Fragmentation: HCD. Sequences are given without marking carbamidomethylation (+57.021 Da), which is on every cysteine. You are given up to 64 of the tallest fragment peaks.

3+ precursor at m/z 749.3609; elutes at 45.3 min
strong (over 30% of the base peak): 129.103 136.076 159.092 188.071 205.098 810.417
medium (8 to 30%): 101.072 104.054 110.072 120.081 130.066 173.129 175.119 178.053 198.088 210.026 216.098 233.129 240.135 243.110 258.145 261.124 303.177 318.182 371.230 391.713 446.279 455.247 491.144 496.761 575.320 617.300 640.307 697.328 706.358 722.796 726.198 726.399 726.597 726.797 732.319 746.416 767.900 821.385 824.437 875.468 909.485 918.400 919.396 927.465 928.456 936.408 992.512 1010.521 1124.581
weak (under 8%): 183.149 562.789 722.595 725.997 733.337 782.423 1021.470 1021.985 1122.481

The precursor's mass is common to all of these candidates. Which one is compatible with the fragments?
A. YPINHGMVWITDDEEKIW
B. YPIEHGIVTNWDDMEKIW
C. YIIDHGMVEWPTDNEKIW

Answer B: YPIEHGIVTNWDDMEKIW. b and y ions matched to peaks: 6 for A, 18 for B and 5 for C.

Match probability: 99%
Peak labels:
* 159.09 = imm W
* 136.08 = imm Y
* 205.10 = y1
* 810.42 = b7
* 110.07 = imm H
* 909.49 = b8
* 240.14 = int(EK-18)
* 936.41 = y7
* 1124.58 = b10
* 697.33 = b6
* 821.39 = y6
* 104.05 = imm M
* 446.28 = y3
* 216.10 = int(TN)
* 318.18 = y2
* 919.40 = y7-17
* 992.51 = b9-18
* 233.13 = a2
* 243.11 = b2-18
* 491.14 = int(DDME)
* 1010.52 = b9
* 918.40 = y7-18
* 575.32 = y4
* 261.12 = b2
* 371.23 = int(EKI)
* 640.31 = b5
* 258.15 = int(EK)
* 706.36 = y5
* 455.25 = b8^2
* 198.09 = int(TN-18)
* 496.76 = b9-18^2
* 1021.47 = b17^2
* 782.42 = a7
* 562.79 = b10^2
* 1122.48 = y8